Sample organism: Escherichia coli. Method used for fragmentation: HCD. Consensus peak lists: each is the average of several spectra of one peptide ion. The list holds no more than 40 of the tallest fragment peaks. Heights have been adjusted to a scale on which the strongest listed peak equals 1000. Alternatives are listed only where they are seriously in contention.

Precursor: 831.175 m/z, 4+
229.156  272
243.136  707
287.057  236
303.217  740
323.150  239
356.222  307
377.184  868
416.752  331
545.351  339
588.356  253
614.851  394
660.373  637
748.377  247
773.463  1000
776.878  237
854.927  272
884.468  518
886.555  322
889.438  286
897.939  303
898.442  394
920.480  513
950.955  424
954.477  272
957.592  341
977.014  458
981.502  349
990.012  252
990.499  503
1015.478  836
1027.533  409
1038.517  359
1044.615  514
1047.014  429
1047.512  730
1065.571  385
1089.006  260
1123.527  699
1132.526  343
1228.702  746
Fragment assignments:
y2	303.217
y4	545.351
y5	660.373
y6	773.463
y7	886.555
y8	957.592
y9	1044.615
y11	1228.702
y11++	614.851
b2	243.136
b3	356.222
b16++	897.939
b17++	954.477
b18++	990.012
b19++	1047.512
b19-H2O++	1038.517
b16++ 13C	898.442
b18++ 13C	990.499
Possible identities:
1. ELLTQMGHLYGHVADELAN[Deamidated]PSSAILDIERK (probable, 90%)
Modifications: deamidation on N19
Formula: C145H233N39O48S
Theoretical neutral mass: 3320.6711 Da
Explained intensity: 50%
Backbone bonds with an ion: 13 of 29
Residues whose order the peaks leave open: E1-L2, T4-E16, P20-S21, I27-E28, R29-K30